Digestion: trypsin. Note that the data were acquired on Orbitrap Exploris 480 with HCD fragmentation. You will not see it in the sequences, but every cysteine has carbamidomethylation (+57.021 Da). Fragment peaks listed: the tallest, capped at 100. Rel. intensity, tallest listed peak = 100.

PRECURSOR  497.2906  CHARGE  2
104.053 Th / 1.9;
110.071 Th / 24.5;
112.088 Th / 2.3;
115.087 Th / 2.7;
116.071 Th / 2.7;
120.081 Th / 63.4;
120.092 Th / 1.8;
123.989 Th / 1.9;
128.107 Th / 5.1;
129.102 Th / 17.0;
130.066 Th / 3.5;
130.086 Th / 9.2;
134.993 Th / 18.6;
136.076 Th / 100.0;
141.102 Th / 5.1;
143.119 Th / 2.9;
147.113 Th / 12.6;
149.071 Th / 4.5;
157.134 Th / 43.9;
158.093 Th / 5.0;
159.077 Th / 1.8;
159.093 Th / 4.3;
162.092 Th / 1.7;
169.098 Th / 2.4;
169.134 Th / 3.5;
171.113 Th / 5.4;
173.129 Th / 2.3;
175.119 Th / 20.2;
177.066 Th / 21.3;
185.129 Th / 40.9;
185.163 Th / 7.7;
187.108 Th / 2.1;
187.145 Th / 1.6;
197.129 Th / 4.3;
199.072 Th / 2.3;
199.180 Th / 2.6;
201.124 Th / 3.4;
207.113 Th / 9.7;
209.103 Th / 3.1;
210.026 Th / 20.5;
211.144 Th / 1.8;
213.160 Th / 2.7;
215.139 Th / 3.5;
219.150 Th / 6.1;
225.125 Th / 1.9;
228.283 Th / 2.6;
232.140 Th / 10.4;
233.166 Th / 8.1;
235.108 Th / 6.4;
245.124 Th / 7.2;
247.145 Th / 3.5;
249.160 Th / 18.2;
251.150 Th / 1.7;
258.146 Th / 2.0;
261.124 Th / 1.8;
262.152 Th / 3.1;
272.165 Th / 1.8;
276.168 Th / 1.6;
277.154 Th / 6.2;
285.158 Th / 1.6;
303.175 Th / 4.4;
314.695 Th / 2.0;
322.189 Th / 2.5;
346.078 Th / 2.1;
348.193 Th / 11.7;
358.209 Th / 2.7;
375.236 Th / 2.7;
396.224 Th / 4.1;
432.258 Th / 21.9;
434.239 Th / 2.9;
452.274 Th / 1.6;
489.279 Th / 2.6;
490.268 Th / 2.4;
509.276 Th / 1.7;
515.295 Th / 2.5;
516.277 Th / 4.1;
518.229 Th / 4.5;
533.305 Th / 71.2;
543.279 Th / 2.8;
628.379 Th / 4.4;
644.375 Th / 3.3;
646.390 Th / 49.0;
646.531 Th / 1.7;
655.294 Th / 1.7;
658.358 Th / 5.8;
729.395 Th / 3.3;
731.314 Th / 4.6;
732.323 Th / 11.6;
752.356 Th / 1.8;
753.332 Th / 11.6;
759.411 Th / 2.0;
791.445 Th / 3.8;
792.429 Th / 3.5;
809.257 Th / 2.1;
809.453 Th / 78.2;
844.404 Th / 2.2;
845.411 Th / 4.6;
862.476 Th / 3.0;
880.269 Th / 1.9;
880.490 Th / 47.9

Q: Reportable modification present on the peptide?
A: No, none.

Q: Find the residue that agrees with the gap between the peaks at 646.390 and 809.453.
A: The spacing of 163.063 matches tyrosine (Y), whose residue mass is 163.063.

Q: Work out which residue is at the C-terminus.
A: R (arginine).

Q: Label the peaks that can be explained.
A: y1 +R at 175.12, y2 +S at 262.15, y3 +L at 375.24, y4 +G at 432.26, y5 +T at 533.31, y6 +L at 646.39, y7 +Y at 809.45, y8 +A at 880.49, b2 +IA at 185.13, b3 +Y at 348.19, y1-NH3 at 158.09, y2-NH3 at 245.12, y3-NH3 at 358.21, y5-H2O at 515.30, y5-NH3 at 516.28, y6-H2O at 628.38, y6-H2O 2+ at 314.70, y7-H2O at 791.45, y7-NH3 at 792.43, y7-H2O 2+ at 396.22, y8-H2O at 862.48, a2 at 157.13, int(GL-CO) at 143.12, int(TG) at 159.08, int(GL) at 171.11, int(LS-CO) at 173.13, int(LT-CO) at 187.15, int(LT-H2O) at 197.13, int(LS) at 201.12, int(AY-CO) at 207.11, int(LT) at 215.14, int(AY) at 235.11, int(YL-CO) at 249.16, int(GLS) at 258.15, int(YL) at 277.15, immonium R-NH3 at 112.09, immonium Y at 136.08

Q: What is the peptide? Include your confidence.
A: IAYLTGLSR - very strong, 99%

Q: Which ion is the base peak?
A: It is immonium Y at m/z 136.076: the immonium ion of tyrosine.

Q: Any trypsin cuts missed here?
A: No site was missed.